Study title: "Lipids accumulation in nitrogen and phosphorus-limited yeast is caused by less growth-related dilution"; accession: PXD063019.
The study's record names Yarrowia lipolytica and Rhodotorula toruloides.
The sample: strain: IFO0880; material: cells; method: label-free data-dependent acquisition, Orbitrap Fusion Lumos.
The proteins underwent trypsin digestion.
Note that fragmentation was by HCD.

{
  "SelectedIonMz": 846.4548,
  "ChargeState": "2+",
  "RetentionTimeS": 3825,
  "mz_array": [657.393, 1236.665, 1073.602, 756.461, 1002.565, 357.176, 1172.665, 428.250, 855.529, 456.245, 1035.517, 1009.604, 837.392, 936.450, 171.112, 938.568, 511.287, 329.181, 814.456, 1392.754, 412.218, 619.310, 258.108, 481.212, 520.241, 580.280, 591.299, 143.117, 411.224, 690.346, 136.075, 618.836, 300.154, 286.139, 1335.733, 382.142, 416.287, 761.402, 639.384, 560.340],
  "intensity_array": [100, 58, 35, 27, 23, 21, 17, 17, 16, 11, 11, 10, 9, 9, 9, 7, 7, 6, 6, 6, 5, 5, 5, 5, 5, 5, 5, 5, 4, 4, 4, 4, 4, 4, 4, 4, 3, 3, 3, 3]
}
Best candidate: VAEGVYAM[+15.9949]VVPGSGLVK
Estimated confidence: very strong, 99%
Competing matches: none in contention
Mods: oxidation on M8
Formula: C76H126N18O23S
Bond coverage: 11 of 16
Neutral mass: 1690.895 Da
Residues the ladder does not order: V1-A2, G12-S13, G14-K17
Identified fragments: 136.08: imm(Y); 143.12: a2; 171.11: b2; 258.11: internal-AEG; 286.14: internal-EGV; 300.15: b3; 329.18: a4; 357.18: b4; 382.14: internal-YAM[+15.9949]; 412.22: internal-PGSGL; 416.29: y4; 428.25: a5; 456.25: b5; 481.21: internal-VYAM[+15.9949]; 511.29: internal-PGSGLV; 560.34: y6; 618.84: y12++; 619.31: b6; 639.38: y7-H2O; 657.39: y7; 690.35: b7; 756.46: y8; 761.40: y15++; 814.46: precursor-CH4SO++; 855.53: y9; 936.45: b9; 938.57: y10-CH4SO; 1002.57: y10; 1009.60: y11-CH4SO; 1035.52: b10; 1073.60: y11; 1172.67: y12-CH4SO; 1236.67: y12; 1335.73: y13; 1392.75: y14